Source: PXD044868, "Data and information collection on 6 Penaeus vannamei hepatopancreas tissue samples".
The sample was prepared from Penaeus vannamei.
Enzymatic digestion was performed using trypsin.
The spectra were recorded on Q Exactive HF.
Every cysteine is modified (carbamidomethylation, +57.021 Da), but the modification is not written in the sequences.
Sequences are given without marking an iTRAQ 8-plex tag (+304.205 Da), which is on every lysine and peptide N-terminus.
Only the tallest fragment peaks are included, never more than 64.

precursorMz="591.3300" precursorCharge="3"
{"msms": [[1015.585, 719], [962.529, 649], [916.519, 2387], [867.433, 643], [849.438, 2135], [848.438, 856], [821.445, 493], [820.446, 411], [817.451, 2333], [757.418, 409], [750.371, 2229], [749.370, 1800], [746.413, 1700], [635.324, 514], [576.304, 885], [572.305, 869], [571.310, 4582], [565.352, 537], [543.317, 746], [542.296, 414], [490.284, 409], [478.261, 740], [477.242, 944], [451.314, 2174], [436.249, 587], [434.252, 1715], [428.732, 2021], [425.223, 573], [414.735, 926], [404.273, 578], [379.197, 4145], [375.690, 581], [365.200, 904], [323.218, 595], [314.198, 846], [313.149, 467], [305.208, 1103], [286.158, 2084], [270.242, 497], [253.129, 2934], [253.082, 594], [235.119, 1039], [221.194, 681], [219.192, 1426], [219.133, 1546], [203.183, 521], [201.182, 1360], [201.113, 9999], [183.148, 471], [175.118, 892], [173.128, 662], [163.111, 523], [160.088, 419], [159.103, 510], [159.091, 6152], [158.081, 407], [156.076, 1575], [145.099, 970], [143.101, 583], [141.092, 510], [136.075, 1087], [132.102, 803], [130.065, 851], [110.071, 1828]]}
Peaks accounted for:
imm. H	110.07
imm. W	159.09
y1	175.12
b2++	286.16
whole tag	305.21
y7-NH3++	365.20
b3++	379.20
b4++	428.73
b1	434.25
y4	477.24
b5++	478.26
b7++	542.30
a2	543.32
b2	571.31
y5	576.30
y7	746.41
y8	817.45
y9	916.52
y10	1015.59
Shortlist: {"EHWVVAGIVSSQR": "99%"}
PTMs: only the fixed ones | Elemental formula: C72[13C]7H126N23[15N]O22 | Theoretical neutral mass: 1770.9684 Da | Share of listed intensity explained: 42%